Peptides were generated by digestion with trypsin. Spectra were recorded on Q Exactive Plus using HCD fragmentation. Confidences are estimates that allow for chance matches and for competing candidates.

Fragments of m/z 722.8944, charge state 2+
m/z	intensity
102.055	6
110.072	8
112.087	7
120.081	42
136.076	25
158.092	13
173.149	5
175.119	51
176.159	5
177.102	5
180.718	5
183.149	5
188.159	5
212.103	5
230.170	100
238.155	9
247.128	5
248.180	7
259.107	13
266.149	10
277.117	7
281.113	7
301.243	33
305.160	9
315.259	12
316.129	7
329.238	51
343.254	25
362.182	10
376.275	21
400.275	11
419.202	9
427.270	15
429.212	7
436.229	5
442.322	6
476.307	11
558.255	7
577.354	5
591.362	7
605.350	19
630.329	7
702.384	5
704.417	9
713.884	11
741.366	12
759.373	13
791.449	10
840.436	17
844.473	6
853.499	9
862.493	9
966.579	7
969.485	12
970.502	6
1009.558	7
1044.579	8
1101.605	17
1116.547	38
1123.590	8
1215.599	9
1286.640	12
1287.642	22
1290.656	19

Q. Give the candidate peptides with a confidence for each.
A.
* [+229.1629]-VFEVSAFGGFR (high, 99%)

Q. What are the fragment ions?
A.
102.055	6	imm E
110.072	8	?
112.087	7	imm R-NH3
120.081	42	imm F
136.076	25	?
158.092	13	y1-NH3
173.149	5	?
175.119	51	y1
176.159	5	?
177.102	5	?
180.718	5	?
183.149	5	?
188.159	5	?
212.103	5	?
230.170	100	tag ion
238.155	9	?
247.128	5	?
248.180	7	?
259.107	13	internal-FE-H2O
266.149	10	?
277.117	7	internal-FE
281.113	7	?
301.243	33	a1
305.160	9	y2-NH3
315.259	12	?
316.129	7	?
329.238	51	b1
343.254	25	?
362.182	10	y3-NH3
376.275	21	?
400.275	11	?
419.202	9	y4-NH3
427.270	15	?
429.212	7	?
436.229	5	y4
442.322	6	?
476.307	11	b2
558.255	7	?
577.354	5	a3
591.362	7	?
605.350	19	b3
630.329	7	?
702.384	5	?
704.417	9	b4
713.884	11	p-H2O^2
741.366	12	y7
759.373	13	?
791.449	10	b5
840.436	17	y8
844.473	6	b6-H2O
853.499	9	?
862.493	9	b6
966.579	7	?
969.485	12	y9
970.502	6	?
1009.558	7	b7
1044.579	8	?
1101.605	17	?
1116.547	38	y10
1123.590	8	b9
1215.599	9	?
1286.640	12	?
1287.642	22	?
1290.656	19	?

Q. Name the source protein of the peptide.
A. GAK system ATP-grasp enzyme (DQK91_12535, A0A6P1ZIP2), residues 258 to 268.

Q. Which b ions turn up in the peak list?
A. b1, b2, b3, b4, b5, b6, b7 and b9.

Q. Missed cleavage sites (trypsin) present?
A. No missed cleavages.